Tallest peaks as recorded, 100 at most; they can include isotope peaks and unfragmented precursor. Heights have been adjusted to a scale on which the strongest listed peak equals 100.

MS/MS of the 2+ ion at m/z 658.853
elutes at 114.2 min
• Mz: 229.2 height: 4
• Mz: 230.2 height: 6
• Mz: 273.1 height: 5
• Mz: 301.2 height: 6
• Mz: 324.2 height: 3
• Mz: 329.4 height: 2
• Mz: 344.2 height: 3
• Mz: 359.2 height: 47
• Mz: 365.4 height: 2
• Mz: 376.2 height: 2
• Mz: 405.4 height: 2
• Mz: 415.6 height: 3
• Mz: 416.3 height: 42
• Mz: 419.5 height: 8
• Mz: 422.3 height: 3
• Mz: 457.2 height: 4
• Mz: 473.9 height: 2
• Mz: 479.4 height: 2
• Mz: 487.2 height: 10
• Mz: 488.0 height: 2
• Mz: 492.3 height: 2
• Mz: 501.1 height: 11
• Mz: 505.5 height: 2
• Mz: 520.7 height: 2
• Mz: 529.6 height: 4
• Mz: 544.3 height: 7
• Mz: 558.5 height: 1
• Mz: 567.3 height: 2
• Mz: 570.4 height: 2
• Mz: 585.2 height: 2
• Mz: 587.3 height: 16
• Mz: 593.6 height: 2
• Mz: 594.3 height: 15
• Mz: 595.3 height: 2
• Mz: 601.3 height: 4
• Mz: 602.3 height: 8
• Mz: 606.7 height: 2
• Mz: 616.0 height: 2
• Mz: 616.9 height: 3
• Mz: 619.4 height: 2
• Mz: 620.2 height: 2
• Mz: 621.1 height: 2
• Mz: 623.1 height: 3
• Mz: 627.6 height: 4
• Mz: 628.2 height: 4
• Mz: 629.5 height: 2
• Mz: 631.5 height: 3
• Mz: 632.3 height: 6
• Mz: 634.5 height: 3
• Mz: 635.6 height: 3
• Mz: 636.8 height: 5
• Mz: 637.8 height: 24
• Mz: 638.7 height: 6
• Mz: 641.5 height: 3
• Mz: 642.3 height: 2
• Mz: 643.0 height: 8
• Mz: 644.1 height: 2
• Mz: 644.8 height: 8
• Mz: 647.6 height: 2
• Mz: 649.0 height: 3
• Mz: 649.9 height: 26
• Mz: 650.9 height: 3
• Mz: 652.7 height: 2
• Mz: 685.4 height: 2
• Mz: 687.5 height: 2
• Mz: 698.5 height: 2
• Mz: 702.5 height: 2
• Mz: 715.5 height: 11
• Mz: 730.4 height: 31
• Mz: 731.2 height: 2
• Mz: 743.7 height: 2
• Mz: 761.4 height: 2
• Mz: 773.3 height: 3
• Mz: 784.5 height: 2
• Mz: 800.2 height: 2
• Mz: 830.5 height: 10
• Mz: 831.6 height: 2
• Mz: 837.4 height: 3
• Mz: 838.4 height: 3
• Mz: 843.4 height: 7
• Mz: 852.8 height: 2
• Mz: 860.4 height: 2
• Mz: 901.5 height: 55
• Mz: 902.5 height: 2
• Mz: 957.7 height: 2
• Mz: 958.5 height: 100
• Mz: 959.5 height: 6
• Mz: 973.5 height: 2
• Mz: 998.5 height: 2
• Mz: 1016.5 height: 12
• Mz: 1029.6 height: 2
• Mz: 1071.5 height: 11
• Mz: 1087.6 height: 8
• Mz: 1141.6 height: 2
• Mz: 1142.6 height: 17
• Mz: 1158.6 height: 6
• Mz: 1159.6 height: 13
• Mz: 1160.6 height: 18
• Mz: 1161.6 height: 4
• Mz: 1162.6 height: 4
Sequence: [+229.1629]-ADAGGELDLAR
Assignment confidence: 99%
Calculated monoisotopic mass: 1315.6935 Da
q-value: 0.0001
From protein: Acyl-coenzyme A thioesterase 2, mitochondrial (Acot2, O55171)
Position in protein: 95-105
Neutral mass: 1315.691 Da
Assignments: 359.2 y3, 587.3 y5, 830.5 y8, 901.5 y9, 1016.5 y10, 301.2 b1, 416.3 b2, 487.2 b3, 544.3 b4, 601.3 b5, 730.4 b6, 843.4 b7, 958.5 b8, 1071.5 b9, 1142.6 b10, 229.2 y2-NH3, 457.2 y4-NH3, 273.1 a1, 649.9 p-H2O^2, 488.0 b3 isotope, 731.2 b6 isotope, 831.6 y8 isotope, 902.5 y9 isotope, 959.5 b8 isotope

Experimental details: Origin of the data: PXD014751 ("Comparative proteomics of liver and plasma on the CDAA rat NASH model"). The sample is from Rattus norvegicus. Protease for the digest: trypsin. For these measurements the instrument was Orbitrap Fusion Lumos and fragmentation was done by CID. Fragment tolerance: 0.5 m/z.